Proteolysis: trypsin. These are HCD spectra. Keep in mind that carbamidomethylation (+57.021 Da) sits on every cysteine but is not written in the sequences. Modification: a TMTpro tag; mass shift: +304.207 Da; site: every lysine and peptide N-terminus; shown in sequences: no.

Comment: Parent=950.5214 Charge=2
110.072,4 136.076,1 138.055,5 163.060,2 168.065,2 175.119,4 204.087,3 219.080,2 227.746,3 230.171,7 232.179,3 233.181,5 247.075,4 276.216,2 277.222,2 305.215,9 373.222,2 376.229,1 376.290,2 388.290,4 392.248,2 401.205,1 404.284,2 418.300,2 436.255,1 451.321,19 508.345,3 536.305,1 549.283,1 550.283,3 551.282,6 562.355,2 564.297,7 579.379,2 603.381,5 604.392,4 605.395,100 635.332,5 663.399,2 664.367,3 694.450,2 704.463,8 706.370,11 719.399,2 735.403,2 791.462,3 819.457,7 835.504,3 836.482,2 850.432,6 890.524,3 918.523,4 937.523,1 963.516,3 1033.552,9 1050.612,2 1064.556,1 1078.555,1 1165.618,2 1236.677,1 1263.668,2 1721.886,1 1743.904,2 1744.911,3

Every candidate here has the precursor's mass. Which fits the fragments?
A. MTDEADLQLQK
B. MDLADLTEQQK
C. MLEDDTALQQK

Option: B; peptide: MDLADLTEQQK. b and y ions with a match: 3 for A, 13 for B and 3 for C.

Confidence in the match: confident
Fragment ions:
451.321 y1 +K
579.379 y2 +Q
836.482 y4 +EQ
937.523 y5 +T
1050.612 y6 +L
1236.677 y8 +AD
436.255 b1 +M
551.282 b2 +D
664.367 b3 +L
735.403 b4 +A
850.432 b5 +D
963.516 b6 +L
1064.556 b7 +T
562.355 y2-NH3
819.457 y4-NH3
305.215 intact tag